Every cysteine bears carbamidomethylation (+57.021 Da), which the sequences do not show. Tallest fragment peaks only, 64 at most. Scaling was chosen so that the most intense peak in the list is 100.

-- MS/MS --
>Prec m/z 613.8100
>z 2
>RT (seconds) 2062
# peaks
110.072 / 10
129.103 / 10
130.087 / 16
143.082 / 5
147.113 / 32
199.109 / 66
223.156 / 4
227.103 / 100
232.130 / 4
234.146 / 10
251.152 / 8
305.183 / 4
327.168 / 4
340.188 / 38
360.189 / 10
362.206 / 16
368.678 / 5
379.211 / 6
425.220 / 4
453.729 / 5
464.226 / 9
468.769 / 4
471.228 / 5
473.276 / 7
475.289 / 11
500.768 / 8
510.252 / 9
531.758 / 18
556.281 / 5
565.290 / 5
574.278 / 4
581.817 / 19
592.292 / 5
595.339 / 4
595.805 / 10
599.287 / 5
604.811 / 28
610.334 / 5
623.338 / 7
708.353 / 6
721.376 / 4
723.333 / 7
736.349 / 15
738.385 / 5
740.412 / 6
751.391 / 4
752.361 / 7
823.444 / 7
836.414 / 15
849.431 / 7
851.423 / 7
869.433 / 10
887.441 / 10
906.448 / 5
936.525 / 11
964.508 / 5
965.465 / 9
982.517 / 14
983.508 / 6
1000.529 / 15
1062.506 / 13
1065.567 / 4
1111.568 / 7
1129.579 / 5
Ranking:
#1 PELM[Oxidation]QHLGASK | 85%
#2 none of these | 15%
PTMs: oxidation on M4
Formula: C52H87N15O17S
Calculated mass: 1225.6125 Da
Error: -5.8 ppm
Matched intensity: 72%
Taxon: Homo sapiens
Assigned peaks: 147.113 is y1 +K | 234.146 is y2 +S | 305.183 is y3 +A | 362.206 is y4 +G | 475.289 is y5 +L | 740.412 is y7 +QH | 887.441 is y8 +M[Oxidation] | 1000.529 is y9 +L | 500.768 is y9^2 | 1129.579 is y10 +E | 565.290 is y10^2 | 227.103 is b2 +PE | 340.188 is b3 +L | 129.103 is y1-H2O | 130.087 is y1-NH3 | 823.444 is y8-CH4SO | 869.433 is y8-H2O | 936.525 is y9-CH4SO | 982.517 is y9-H2O | 983.508 is y9-NH3 | 468.769 is y9-CH4SO^2 | 1065.567 is y10-CH4SO | 1111.568 is y10-H2O | 556.281 is y10-H2O^2 | 1062.506 is b10-H2O | 531.758 is b10-H2O^2 | 199.109 is a2 | 581.817 is precursor-CH4SO^2 | 604.811 is precursor-H2O^2 | 223.156 is int. HL-CO | 251.152 is int. HL | 379.211 is int. QHL | 110.072 is imm(H)

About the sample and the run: The origin of the sample is Homo sapiens. Fragmentation method: HCD.